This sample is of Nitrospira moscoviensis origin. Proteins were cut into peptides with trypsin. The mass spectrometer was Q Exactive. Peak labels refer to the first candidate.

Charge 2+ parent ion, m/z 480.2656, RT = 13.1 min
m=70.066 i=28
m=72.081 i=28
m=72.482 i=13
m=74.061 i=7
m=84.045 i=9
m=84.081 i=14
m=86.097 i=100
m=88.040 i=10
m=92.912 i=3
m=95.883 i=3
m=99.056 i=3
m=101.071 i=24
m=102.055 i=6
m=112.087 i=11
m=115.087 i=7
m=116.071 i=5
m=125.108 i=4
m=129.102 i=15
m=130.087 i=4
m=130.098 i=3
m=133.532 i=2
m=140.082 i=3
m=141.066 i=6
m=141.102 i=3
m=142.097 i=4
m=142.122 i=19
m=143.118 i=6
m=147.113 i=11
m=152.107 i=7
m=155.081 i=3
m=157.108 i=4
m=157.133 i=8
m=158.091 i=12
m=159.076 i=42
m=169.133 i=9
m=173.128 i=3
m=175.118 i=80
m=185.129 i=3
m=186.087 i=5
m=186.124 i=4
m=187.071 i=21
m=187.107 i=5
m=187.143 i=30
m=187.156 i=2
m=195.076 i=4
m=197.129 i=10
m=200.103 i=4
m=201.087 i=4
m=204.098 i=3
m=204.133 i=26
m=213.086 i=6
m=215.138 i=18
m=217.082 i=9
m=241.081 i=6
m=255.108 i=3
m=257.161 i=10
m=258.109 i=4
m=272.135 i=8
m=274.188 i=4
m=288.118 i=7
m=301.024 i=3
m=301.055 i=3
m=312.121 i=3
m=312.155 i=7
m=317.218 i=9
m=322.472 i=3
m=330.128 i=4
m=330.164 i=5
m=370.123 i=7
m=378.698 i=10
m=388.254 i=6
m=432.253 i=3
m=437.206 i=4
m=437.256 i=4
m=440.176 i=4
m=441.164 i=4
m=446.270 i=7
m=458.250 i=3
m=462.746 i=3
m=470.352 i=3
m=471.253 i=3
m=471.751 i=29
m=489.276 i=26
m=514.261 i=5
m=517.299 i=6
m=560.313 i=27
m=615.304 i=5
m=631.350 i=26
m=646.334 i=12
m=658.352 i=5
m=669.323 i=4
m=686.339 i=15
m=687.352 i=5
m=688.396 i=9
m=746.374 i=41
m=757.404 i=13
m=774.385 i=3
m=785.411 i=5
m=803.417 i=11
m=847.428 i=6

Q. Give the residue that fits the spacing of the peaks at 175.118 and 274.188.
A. For a gap of 99.070, the match is valine (V), with residue mass 99.068.

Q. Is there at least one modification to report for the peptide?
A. No, none to report.

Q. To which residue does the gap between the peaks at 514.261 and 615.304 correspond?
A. gap=101.043; residue=threonine (T); residue mass=101.048

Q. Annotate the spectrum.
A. 72.081 -> imm. V, 74.061 -> imm. T, 84.045 -> imm. E-H2O, 86.097 -> imm. L/I, 88.040 -> imm. D, 102.055 -> imm. E, 112.087 -> imm. R-NH3, 157.108 -> y1-H2O, 158.091 -> y1-NH3, 175.118 -> y1, 255.108 -> b2-NH3, 257.161 -> y2-NH3, 272.135 -> b2, 274.188 -> y2, 446.270 -> y4, 471.253 -> p-H2O^2, 471.751 -> p-NH3^2, 514.261 -> b4, 615.304 -> b5, 658.352 -> a6, 669.323 -> b6-NH3, 686.339 -> b6, 688.396 -> y6, 785.411 -> b7, 803.417 -> y7

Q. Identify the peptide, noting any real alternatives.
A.
1) RDLETAVR [confident]

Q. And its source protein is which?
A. Nitrogen regulatory protein PII (glnB, A0A0K2G9Q0), residues 94 to 101.